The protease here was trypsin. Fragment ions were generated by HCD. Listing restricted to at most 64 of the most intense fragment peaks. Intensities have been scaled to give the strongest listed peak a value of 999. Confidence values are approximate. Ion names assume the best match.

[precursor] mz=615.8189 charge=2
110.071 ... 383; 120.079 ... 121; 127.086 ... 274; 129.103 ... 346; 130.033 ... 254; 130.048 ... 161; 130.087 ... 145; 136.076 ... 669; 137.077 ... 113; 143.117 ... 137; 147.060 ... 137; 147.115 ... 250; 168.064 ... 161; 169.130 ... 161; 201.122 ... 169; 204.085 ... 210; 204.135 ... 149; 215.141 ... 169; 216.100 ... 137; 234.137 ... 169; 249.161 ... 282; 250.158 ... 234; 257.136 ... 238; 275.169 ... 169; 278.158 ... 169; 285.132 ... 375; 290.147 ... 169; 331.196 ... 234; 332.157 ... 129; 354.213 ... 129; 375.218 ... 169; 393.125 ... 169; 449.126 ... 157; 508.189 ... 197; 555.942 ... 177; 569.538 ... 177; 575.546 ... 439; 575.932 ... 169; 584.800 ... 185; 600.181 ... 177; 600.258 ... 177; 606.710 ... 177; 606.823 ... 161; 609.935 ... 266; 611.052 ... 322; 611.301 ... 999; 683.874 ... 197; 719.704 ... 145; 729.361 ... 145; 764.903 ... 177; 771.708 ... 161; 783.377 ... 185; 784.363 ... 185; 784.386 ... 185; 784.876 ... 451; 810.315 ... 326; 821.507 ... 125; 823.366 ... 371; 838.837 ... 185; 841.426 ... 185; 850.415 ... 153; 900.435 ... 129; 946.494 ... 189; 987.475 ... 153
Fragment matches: 147.115 y1; 331.196 y3; 946.494 y9; 285.132 b2; 900.435 b8; 987.475 b9; 129.103 y1-H2O; 130.087 y1-NH3; 257.136 a2; 606.823 precursor-H2O++; 110.071 Imm-H; 120.079 Imm-F
Peptide: HFC[+71.0371]GGTLISPK, 0.25